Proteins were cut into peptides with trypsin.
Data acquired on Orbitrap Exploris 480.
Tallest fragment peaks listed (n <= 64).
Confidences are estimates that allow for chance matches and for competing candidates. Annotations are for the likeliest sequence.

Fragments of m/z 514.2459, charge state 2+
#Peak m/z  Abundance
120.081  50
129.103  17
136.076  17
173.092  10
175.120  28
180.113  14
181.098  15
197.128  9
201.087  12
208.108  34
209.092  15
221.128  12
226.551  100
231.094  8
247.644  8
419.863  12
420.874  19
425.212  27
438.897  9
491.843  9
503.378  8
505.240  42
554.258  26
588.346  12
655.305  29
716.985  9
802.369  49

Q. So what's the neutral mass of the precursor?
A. Computed: 1026.477 Da. Method: (m/z − 1.00728) × 2.

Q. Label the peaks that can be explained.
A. 175.120 y1, 425.212 y3, 554.258 y4, 655.305 y5, 802.369 y6, 208.108 b2-H2O, 209.092 b2-NH3, 505.240 precursor-H2O++, 120.081 F immonium, 136.076 Y immonium

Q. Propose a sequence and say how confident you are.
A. QPFTEYSR
Match confidence: 99%
Close rivals: none in contention

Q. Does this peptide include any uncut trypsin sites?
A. Missed sites: 0.

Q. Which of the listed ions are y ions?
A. y1, y3, y4, y5 and y6.

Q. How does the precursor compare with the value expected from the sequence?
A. Theory gives m/z 514.2458; the error is then +0.2 ppm.